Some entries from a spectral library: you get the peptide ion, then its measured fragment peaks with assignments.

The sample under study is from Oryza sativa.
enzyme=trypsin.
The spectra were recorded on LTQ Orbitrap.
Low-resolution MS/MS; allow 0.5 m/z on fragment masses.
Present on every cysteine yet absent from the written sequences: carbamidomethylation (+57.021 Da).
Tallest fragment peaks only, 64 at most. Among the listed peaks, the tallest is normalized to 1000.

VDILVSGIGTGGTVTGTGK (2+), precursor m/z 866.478
{305.23, 117}; {317.17, 114}; {341.86, 74}; {362.18, 71} = y4+; {409.25, 118}
{440.59, 185}; {444.17, 80}; {496.09, 99}; {512.19, 72} = a5+; {540.21, 186} = b5+
{544.40, 171}; {562.27, 70} = y6+; {566.98, 150}; {588.10, 69}; {609.17, 94} = b6-H2O+
{627.03, 73}; {639.25, 114}; {643.23, 108}; {666.32, 73} = b7-H2O+; {684.07, 109}
{702.58, 241}; {720.28, 169} = y8+; {726.42, 105}; {727.41, 95}; {759.43, 255} = y17++
{777.31, 337} = y9+; {778.95, 200}; {796.71, 98}; {797.36, 462} = b8+; {798.81, 174}
{815.98, 71}; {836.82, 92}; {848.38, 841}; {849.27, 143}; {850.11, 93}
{854.38, 156} = b9+; {899.53, 121}; {913.76, 96}; {917.29, 361}; {935.39, 1000} = y11+
{937.31, 84}; {955.26, 109}; {994.32, 224}; {995.98, 108}; {1012.22, 126}
{1030.30, 109}; {1048.21, 182}; {1048.83, 122}; {1053.74, 139}; {1087.15, 156}
{1087.81, 157}; {1104.40, 133}; {1105.34, 232} = y13+; {1149.61, 149}; {1152.48, 92} = b13-H2O+
{1156.11, 73}; {1174.67, 104}; {1192.54, 938} = y14+; {1251.59, 216} = b14-H2O+; {1291.95, 102}
{1334.85, 79}; {1352.78, 101}; {1370.25, 73}; {1528.60, 157} = b17+
Probability: 99%

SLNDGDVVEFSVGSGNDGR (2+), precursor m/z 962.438
{338.27, 81}; {518.25, 182} = y5+; {566.29, 158}; {567.24, 146}; {584.12, 70} = b6-H2O+
{605.07, 244} = y6+; {615.22, 78}; {662.35, 1000} = y7+; {663.30, 239} = y7+ M+1; {666.17, 100}
{683.04, 147} = b7-H2O+; {684.22, 107}; {701.21, 147} = b7+; {761.36, 400} = y8+; {762.24, 64} = y8+ M+1
{765.23, 115}; {783.26, 187} = b8-NH3+; {830.41, 107}; {831.18, 81}; {848.26, 945} = y9+
{849.28, 211} = y9+ M+1; {862.33, 109} = y17++; {863.33, 108}; {909.74, 260}; {911.13, 107}
{912.18, 95}; {922.93, 66}; {927.25, 219}; {929.34, 175} = b9+; {930.40, 136}
{933.04, 75}; {939.32, 586}; {940.36, 258}; {944.63, 484}; {945.54, 202}
{948.19, 83}; {985.17, 167}; {986.24, 97}; {995.21, 738} = y10+; {996.23, 234} = y10+ M+1
{1042.29, 70}; {1058.26, 190} = b10-H2O+; {1059.26, 127} = b10-H2O+ M+1; {1076.29, 153} = b10+; {1097.31, 69}
{1106.42, 102} = y11-H2O+; {1124.35, 835} = y11+; {1125.50, 298} = y11+ M+1; {1145.41, 82} = b11-H2O+; {1146.29, 75}
{1205.53, 73} = y12-H2O+; {1223.44, 573} = y12+; {1224.50, 395} = y12+ M+1; {1226.07, 73}; {1244.32, 199} = b12-H2O+
{1245.32, 135} = b12-H2O+ M+1; {1262.17, 87}; {1304.97, 78}; {1322.44, 227} = y13+; {1323.41, 127} = y13+ M+1
{1370.10, 65}; {1494.47, 79} = y15+; {1495.50, 98}; {1693.52, 109}
Probability: 99%

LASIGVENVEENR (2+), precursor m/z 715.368
{254.10, 54} = b3-H2O+; {272.12, 47}; {289.37, 123} = y2+; {338.99, 53}; {343.27, 49}
{357.35, 37} = a4+; {367.13, 87} = b4-H2O+; {385.23, 39} = b4+; {418.32, 178} = y3+; {428.07, 62}
{442.22, 40} = b5+; {452.03, 54}; {456.40, 123}; {523.21, 208} = b6-H2O+ or y9++; {529.20, 48} = y4-H2O+
{541.27, 75} = b6+; {547.28, 395} = y4+; {570.73, 41}; {573.14, 55}; {579.76, 222} = y10++
{580.99, 40}; {600.26, 39}; {605.66, 116}; {614.44, 176} = y11-H2O++; {623.29, 456} = y11++
{624.16, 46}; {646.37, 130} = y5+; {652.16, 108} = b7-H2O+; {658.79, 38} = y12++; {663.85, 35}
{670.22, 75} = b7+; {672.22, 37}; {679.58, 69}; {684.00, 43}; {684.94, 43}
{688.92, 35}; {692.75, 60}; {693.84, 60}; {697.20, 133}; {697.96, 250}
{703.67, 46}; {705.75, 80}; {706.51, 290} = precursor-H2O++; {760.38, 404} = y6+; {828.73, 38}
{865.26, 88} = b9-H2O+; {866.34, 40}; {871.60, 72}; {872.54, 41}; {883.38, 104} = b9+
{889.38, 735} = y7+; {890.35, 35} = y7+ M+1; {941.07, 49}; {988.33, 265} = y8+; {994.38, 69} = b10-H2O+
{1012.27, 105} = b10+; {1028.36, 75} = y9-NH3+; {1044.70, 57}; {1045.36, 1000} = y9+; {1123.23, 86}
{1141.15, 85}; {1158.53, 68} = y10+; {1245.20, 48}; {1255.49, 41} = b12+
Probability: 99%

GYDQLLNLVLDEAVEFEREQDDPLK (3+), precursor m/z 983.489
{357.20, 30} = y3+; {438.32, 45}; {472.22, 129} = y4+; {577.16, 49} = b5+; {638.97, 34}
{673.18, 32}; {690.25, 37} = b6+; {691.35, 23}; {703.47, 39} = y11++; {752.86, 30} = y12++
{787.09, 61}; {788.39, 34} = y13++; {805.29, 22}; {852.84, 85} = y14++; {866.09, 56}
{882.05, 26}; {883.29, 29}; {899.74, 26}; {900.36, 87} = b8-NH3+; {901.37, 37} = b8-NH3+ M+1
{910.47, 358} = y15++ or b16++; {917.36, 44} = b8+; {946.28, 24}; {962.63, 28}; {965.11, 23}
{966.78, 268} = y16++; {967.42, 255}; {999.26, 33}; {1016.58, 591} = b9+ or y17++; {1017.49, 28}
{1057.56, 29}; {1072.93, 181} = y18++; {1073.64, 96}; {1112.48, 26}; {1113.62, 23}
{1121.74, 43}; {1122.52, 40}; {1130.07, 1000} = y19++; {1131.02, 76}; {1170.38, 24}
{1172.81, 27}; {1177.91, 29}; {1186.39, 567}; {1187.02, 657} = y20++; {1199.63, 52}
{1223.33, 83}; {1237.45, 36}; {1239.20, 119} = b21++; {1243.02, 236} = y21++; {1243.70, 199}
{1246.66, 70}; {1255.25, 41}; {1256.08, 205}; {1297.01, 40}; {1298.86, 43}
{1307.38, 104} = y22++; {1356.25, 40}; {1364.64, 118} = y23++; {1401.32, 33}; {1402.04, 27}
{1462.53, 29}; {1560.51, 39}; {1787.54, 26}; {1900.65, 36}
Probability: 99%

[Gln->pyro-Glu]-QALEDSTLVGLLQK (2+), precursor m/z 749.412
{275.24, 35} = y2+; {388.34, 97} = y3+; {488.55, 30}; {501.41, 118} = y4+; {512.14, 41} = a5+
{540.25, 46}; {554.47, 25}; {556.56, 33}; {558.36, 717} = y5+; {559.38, 98} = y5+ M+1
{568.74, 40}; {601.10, 50}; {616.90, 30}; {626.37, 47}; {627.35, 27}
{648.44, 46}; {657.49, 154} = y6+; {700.55, 42}; {702.44, 43}; {710.08, 68} = b7-H2O+
{723.15, 28}; {728.76, 61}; {731.53, 294}; {732.42, 38}; {737.55, 28}
{740.48, 34} = precursor-H2O++; {770.54, 62} = y7+; {805.14, 37}; {822.64, 34}; {823.28, 218} = b8-H2O+
{829.76, 25}; {841.13, 178} = b8+; {844.35, 101}; {871.61, 25} = y8+; {888.59, 67}
{892.69, 33}; {922.28, 45} = b9-H2O+; {929.15, 58}; {930.14, 42}; {940.25, 1000} = b9+
{941.42, 139} = b9+ M+1; {958.51, 83} = y9+; {967.54, 29}; {987.75, 36}; {988.73, 26}
{997.30, 194} = b10+; {1008.45, 49}; {1009.59, 32}; {1022.15, 59}; {1039.20, 37}
{1065.62, 32}; {1073.60, 39} = y10+; {1092.48, 25} = b11-H2O+; {1102.63, 36}; {1104.49, 27}
{1110.26, 293} = b11+; {1111.65, 65}; {1112.74, 26}; {1155.74, 45}; {1156.71, 39}
{1200.62, 26}; {1223.42, 121} = b12+; {1224.42, 25} = b12+ M+1; {1351.31, 60}
Probability: 99%